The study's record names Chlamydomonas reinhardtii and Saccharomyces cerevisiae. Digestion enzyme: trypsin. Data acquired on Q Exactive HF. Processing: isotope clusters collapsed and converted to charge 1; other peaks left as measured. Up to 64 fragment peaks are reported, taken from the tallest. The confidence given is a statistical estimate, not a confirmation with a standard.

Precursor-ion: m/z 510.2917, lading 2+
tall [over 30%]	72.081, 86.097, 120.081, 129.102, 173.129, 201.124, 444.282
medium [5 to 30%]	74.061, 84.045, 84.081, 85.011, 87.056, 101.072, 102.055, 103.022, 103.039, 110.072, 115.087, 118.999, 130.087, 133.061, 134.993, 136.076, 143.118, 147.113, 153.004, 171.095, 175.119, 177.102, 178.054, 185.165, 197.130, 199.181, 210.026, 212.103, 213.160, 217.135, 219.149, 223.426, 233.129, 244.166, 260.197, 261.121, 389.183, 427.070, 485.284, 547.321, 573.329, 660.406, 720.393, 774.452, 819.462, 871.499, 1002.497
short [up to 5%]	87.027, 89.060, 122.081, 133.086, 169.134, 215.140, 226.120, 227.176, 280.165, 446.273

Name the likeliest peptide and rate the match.
SLVFEPSIK (very high)

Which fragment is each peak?
m/z 72.081: imm V
m/z 84.045: imm E-18
m/z 84.081: imm K-17
m/z 86.097: imm L/I
m/z 102.055: imm E
m/z 120.081: imm F
m/z 129.102: y1-18
m/z 130.087: y1-17
m/z 147.113: y1
m/z 173.129: a2
m/z 185.165: LV-28 internal
m/z 201.124: b2
m/z 213.160: LV internal
m/z 260.197: y2
m/z 444.282: y4
m/z 573.329: y5
m/z 720.393: y6
m/z 819.462: y7

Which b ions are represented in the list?
b2.

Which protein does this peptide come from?
Pre-mRNA-splicing factor RSE1 (RSE1, Q04693, Saccharomyces cerevisiae), residues 463 to 471.

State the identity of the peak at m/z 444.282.
That peak, m/z 444.282, is y4: the last 4 residues (PSIK), charge 1+.